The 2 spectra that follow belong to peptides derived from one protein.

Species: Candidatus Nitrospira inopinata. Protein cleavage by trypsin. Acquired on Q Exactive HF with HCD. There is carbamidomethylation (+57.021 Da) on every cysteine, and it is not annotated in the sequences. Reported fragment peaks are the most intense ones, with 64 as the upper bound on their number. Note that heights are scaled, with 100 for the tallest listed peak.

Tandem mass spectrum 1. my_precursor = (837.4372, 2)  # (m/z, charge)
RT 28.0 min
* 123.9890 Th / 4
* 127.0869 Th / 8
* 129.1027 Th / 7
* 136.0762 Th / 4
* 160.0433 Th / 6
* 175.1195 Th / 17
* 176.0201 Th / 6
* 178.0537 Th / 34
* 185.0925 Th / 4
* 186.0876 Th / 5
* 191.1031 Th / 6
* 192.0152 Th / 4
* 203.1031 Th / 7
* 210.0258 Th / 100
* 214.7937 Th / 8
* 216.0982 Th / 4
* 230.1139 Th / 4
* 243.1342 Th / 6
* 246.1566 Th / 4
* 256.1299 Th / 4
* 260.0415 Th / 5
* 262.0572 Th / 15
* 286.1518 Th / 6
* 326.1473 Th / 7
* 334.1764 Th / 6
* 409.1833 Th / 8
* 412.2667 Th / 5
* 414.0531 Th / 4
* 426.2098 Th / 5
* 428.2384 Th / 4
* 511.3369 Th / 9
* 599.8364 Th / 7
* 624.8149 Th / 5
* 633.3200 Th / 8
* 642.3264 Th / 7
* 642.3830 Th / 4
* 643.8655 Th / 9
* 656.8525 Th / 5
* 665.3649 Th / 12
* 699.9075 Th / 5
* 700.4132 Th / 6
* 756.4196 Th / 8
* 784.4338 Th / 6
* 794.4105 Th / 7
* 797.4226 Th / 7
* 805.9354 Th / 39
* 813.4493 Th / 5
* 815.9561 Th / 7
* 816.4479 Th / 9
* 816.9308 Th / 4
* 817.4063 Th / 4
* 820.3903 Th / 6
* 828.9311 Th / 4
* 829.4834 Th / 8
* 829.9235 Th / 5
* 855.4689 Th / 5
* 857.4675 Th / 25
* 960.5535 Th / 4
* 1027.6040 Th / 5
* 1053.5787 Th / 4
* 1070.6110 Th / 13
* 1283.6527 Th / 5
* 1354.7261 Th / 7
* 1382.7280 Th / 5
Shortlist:
- RGVVVMNTPGGNTVTTA, probability 99%
Labelled peaks:
b8: 857.47
b5: 511.34
b13-H2O(2+): 633.32
b7: 756.42
a14: 1354.73
b13(2+): 642.33
y2: 191.10
b4: 412.27
b14: 1382.73
b13: 1283.65
b6: 642.38
y9: 817.41
p-NH3(2+): 828.93

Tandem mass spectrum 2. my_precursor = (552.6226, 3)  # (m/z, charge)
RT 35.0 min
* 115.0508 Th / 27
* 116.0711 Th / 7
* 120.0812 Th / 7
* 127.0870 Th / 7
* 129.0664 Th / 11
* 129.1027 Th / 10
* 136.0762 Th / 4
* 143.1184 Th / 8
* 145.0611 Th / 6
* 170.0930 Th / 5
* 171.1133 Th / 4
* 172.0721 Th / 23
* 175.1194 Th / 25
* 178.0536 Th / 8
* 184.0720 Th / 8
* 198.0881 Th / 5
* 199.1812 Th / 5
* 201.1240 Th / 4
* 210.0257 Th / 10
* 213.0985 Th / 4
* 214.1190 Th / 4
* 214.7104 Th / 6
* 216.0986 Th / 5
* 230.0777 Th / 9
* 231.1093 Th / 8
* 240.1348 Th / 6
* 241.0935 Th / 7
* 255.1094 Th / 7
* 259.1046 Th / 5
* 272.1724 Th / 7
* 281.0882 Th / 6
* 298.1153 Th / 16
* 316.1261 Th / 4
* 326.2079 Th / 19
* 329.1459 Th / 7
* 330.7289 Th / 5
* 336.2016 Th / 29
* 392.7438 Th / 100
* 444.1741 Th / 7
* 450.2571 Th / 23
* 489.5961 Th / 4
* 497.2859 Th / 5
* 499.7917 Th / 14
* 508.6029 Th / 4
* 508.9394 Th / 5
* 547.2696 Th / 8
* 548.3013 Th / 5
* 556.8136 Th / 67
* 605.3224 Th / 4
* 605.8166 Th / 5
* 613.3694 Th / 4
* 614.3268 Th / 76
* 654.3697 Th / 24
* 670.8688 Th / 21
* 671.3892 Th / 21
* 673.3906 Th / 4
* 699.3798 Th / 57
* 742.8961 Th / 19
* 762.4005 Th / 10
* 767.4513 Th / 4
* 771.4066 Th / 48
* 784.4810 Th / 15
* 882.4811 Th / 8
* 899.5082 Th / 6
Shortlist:
- (+43.01)-AGSGLDNVDIPAATRR, probability 90%
Labelled peaks:
y7(2+): 392.74
y11(2+): 614.33
y10(2+): 556.81
y13(2+): 699.38
y15(2+): 771.41
y6(2+): 336.20
b1: 115.05
y1: 175.12
y6-NH3: 654.37
b2: 172.07
y8(2+): 450.26
y12(2+): 670.87
y14(2+): 742.90
b4-H2O: 298.12
y7: 784.48
y9(2+): 499.79
y15-H2O(2+): 762.40
internal DN: 230.08
internal GL-CO: 143.12
y8-NH3: 882.48
a3: 231.11
internal DNVD: 444.17
internal DNV: 329.15
b3-H2O: 241.09
y8: 899.51
internal PAA: 240.13
internal GS: 145.06
y11-NH3(2+): 605.82
b3: 259.10
internal PAATR: 497.29
y10-NH3(2+): 548.30
internal GL: 171.11
b4: 316.13
y7-NH3: 767.45
y11-H2O(2+): 605.32
internal NV: 214.12

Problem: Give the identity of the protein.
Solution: D-3-phosphoglycerate dehydrogenase (serA, A0A0S4KUY6).

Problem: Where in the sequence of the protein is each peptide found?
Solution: AGSGLDNVDIPAATRR (80-95), RGVVVMNTPGGNTVTTA (95-111).

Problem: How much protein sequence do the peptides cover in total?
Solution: Covered: 32 of 537 residues = 6%.